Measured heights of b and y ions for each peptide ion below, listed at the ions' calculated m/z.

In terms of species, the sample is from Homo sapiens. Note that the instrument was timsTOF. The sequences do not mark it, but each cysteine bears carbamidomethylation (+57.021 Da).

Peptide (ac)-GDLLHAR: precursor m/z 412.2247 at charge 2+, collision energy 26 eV
1) 246.16,413 y2
2) 328.15,977 b3
3) 383.21,999 y3
4) 496.30,489 y4
5) 609.38,304 y5
6) 649.33,461 b6
7) 724.41,353 y6

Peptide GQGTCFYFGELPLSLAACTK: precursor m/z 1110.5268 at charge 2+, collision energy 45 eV
1) 248.16,663 y2
2) 408.19,389 y3
3) 479.23,937 y4
4) 504.19,619 b5
5) 550.27,681 y5
6) 651.26,345 b6
7) 663.35,460 y6
8) 814.32,964 b7
9) 863.47,495 y8
10) 960.52,999 y9
11) 961.39,424 b8
12) 1018.41,796 b9
13) 1073.60,637 y10
14) 1147.45,345 b10
15) 1259.67,327 y12
16) 1260.54,592 b11
17) 1406.73,371 y13

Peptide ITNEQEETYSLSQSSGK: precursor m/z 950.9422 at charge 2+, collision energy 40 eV
1) 291.17,818 y3
2) 329.18,495 b3
3) 378.20,970 y4
4) 458.22,818 b4
5) 586.28,771 b5
6) 593.29,894 y6
7) 706.37,666 y7
8) 715.33,685 b6
9) 793.41,989 y8
10) 844.37,913 b7
11) 945.42,485 b8
12) 956.47,476 y9
13) 1057.52,552 y10
14) 1186.56,295 y11
15) 1195.51,542 b10
16) 1308.60,304 b11
17) 1315.60,247 y12
18) 1395.63,304 b12
19) 1443.66,999 y13
20) 1686.75,295 y15

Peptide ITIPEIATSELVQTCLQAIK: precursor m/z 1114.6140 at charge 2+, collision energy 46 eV
1) 331.23,999 y3
2) 554.32,797 b5
3) 572.38,661 y5
4) 667.40,688 b6
5) 738.44,607 b7
6) 833.45,783 y7
7) 926.52,567 b9
8) 961.51,486 y8
9) 1060.58,756 y9
10) 1168.65,823 b11
11) 1490.79,918 y13
12) 1561.83,419 y14

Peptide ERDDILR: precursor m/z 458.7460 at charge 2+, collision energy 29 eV
1) 286.15,999 b2
2) 401.18,599 b3
3) 401.29,916 y3
4) 516.20,633 b4
5) 516.31,500 y4
6) 629.29,508 b5
7) 631.34,458 y5
8) 742.37,300 b6

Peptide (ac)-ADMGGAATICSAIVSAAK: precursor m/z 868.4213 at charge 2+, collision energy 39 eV
1) 229.08,426 b2
2) 360.12,322 b3
3) 376.22,476 y4
4) 417.14,129 b4
5) 474.17,240 b5
6) 475.29,376 y5
7) 545.20,999 b6
8) 588.37,462 y6
9) 616.24,265 b7
10) 659.41,175 y7
11) 717.29,258 b8
12) 746.44,444 y8
13) 830.37,308 b9
14) 906.47,501 y9
15) 990.40,200 b10
16) 1019.56,254 y10
17) 1077.43,82 b11
18) 1120.60,333 y11
19) 1191.64,286 y12
20) 1261.56,290 b13
21) 1262.68,208 y13
22) 1319.70,122 y14
23) 1360.62,161 b14
24) 1376.72,269 y15
25) 1447.66,129 b15

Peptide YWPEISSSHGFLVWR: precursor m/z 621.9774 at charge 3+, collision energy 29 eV
1) 350.15,424 b2
2) 573.35,324 y4
3) 644.84,612 y11(2+)
4) 709.36,502 y12(2+)
5) 720.42,534 y5
6) 757.89,999 y13(2+)
7) 777.44,251 y6
8) 850.93,377 y14(2+)
9) 1088.56,199 y9
10) 1175.60,230 y10
11) 1288.68,146 y11

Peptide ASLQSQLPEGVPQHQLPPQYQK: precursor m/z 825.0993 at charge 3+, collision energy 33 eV
1) 275.17,535 y2
2) 487.25,218 b5
3) 615.31,520 b6
4) 682.36,999 y11(2+)
5) 728.39,239 b7
6) 825.45,605 b8
7) 857.45,633 b16(2+)
8) 873.45,598 y15(2+)
9) 873.48,457 y7
10) 929.99,387 y16(2+)
11) 1037.54,310 y18(2+)
12) 1101.57,436 y19(2+)
13) 1110.58,380 b11
14) 1158.11,464 y20(2+)

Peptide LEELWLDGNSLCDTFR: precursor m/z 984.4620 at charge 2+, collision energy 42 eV
1) 243.13,462 b2
2) 322.19,198 y2
3) 372.18,794 b3
4) 423.24,233 y3
5) 485.26,717 b4
6) 538.26,314 y4
7) 671.34,321 b5
8) 698.29,816 y5
9) 784.42,784 b6
10) 811.38,367 y6
11) 898.41,586 y7
12) 899.45,297 b7
13) 956.47,339 b8
14) 1012.45,198 y8
15) 1069.47,999 y9
16) 1070.52,141 b9
17) 1157.55,279 b10
18) 1184.50,342 y10
19) 1270.63,162 b11
20) 1297.58,304 y11
21) 1483.66,236 y12
22) 1545.69,95 b13

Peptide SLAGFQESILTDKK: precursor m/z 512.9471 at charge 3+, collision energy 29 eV
1) 390.23,668 y3
2) 491.28,418 y4
3) 531.30,548 y9(2+)
4) 604.37,999 y5
5) 668.86,619 y12(2+)
6) 733.35,282 b7
7) 804.48,624 y7
8) 820.38,271 b8
9) 933.53,212 y8
10) 1061.58,375 y9
11) 1208.65,358 y10

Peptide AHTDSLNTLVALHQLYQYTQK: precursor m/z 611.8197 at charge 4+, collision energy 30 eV
1) 209.10,630 b2
2) 425.18,333 b4
3) 472.25,780 y7(2+)
4) 512.21,442 b5
5) 539.28,359 y4
6) 604.81,531 y9(2+)
7) 667.34,395 y5
8) 687.36,349 b13(2+)
9) 696.87,999 y11(2+)
10) 739.34,473 b7
11) 746.40,567 y12(2+)
12) 751.39,442 b14(2+)
13) 802.94,630 y13(2+)
14) 830.40,239 y6
15) 840.38,489 b8
16) 853.47,515 y14(2+)
17) 910.49,375 y15(2+)
18) 943.49,312 y7
19) 953.47,468 b9
20) 1071.55,219 y8
21) 1208.61,333 y9

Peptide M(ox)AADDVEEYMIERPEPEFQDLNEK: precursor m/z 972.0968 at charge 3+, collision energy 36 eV
1) 219.08,555 b2
2) 290.12,999 b3
3) 520.17,444 b5
4) 618.31,682 y5
5) 619.24,738 b6
6) 746.37,460 y6
7) 785.33,880 b13(2+)
8) 872.43,896 y14(2+)
9) 877.32,412 b8
10) 937.95,626 y15(2+)
11) 1019.48,476 y16(2+)
12) 1084.00,547 y17(2+)
13) 1148.53,611 y18(2+)
14) 1148.99,365 b19(2+)
15) 1198.06,729 y19(2+)
16) 1206.50,587 b20(2+)
17) 1255.57,365 y20(2+)
18) 1313.09,761 y21(2+)
19) 1345.63,373 y11
20) 1384.12,285 y23(2+)

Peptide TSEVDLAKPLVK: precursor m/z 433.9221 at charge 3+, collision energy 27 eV
1) 318.13,437 b3
2) 328.23,294 y6(2+)
3) 359.27,179 y3
4) 384.77,283 y7(2+)
5) 417.20,390 b4
6) 442.28,530 y8(2+)
7) 456.32,999 y4
8) 491.82,483 y9(2+)
9) 532.22,308 b5
10) 556.34,412 y10(2+)
11) 577.33,161 b11(2+)
12) 584.41,466 y5
13) 599.86,448 y11(2+)
14) 645.31,254 b6
15) 655.45,240 y6
16) 768.53,140 y7
17) 883.56,322 y8
18) 982.63,222 y9

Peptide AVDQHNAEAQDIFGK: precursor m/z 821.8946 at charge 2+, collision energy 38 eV
1) 351.20,811 y3
2) 464.29,282 y4
3) 551.26,640 b5
4) 579.31,700 y5
5) 665.30,478 b6
6) 707.37,461 y6
7) 736.34,529 b7
8) 778.41,999 y7
9) 865.38,504 b8
10) 936.42,854 b9
11) 978.49,444 y9
12) 1064.48,205 b10
13) 1092.53,700 y10
14) 1179.50,512 b11
15) 1229.59,359 y11
16) 1292.59,367 b12
17) 1439.66,444 b13